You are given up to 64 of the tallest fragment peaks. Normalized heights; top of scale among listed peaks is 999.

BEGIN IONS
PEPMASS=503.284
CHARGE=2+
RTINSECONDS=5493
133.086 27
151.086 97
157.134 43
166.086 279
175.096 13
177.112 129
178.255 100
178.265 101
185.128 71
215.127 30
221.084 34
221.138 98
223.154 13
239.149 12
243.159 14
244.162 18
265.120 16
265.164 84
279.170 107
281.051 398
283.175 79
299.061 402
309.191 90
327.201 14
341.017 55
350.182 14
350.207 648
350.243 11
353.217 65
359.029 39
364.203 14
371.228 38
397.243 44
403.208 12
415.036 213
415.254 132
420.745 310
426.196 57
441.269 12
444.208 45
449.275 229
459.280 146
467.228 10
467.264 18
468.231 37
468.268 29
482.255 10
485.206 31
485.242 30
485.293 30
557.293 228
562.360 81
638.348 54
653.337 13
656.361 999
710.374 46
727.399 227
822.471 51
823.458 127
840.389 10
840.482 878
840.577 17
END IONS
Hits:
#1 NESIIVALF (0.99)
PTMs: none
Formula: C47H76N10O14
Calculated monoisotopic mass: 1004.5542 Da
Matched intensity: 57%
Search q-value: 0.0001
Protein: Ubiquitin carboxyl-terminal hydrolase 8 (USP8, P40818)
Position in protein: 918-926
Precursor neutral mass: 1004.553 Da
Residues the ladder does not order: N1-I4
Labelled peaks: [(656.361, "b6"), (840.482, "b8"), (350.207, "y3"), (166.086, "y1"), (449.275, "y4"), (557.293, "b5"), (727.399, "b7"), (823.458, "b8-NH3"), (279.170, "y2"), (562.360, "y5"), (185.128, "internal-AL"), (426.196, "b4-H2O"), (638.348, "b6-H2O"), (822.471, "b8-H2O"), (710.374, "b7-NH3"), (444.208, "b4"), (157.134, "internal-AL-CO")]

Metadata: Sample organism: Homo sapiens. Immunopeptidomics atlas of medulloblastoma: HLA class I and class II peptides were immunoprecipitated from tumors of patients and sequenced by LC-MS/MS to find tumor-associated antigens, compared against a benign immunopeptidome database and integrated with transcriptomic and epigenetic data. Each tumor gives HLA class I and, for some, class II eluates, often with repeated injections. Sample details: material: brain tumor tissue; clinical group: medulloblastoma; extract: HLA class I immunoprecipitation (W6/32). No protease was used to prepare these peptides. Instrument: Orbitrap Fusion Lumos; fragmentation: CID.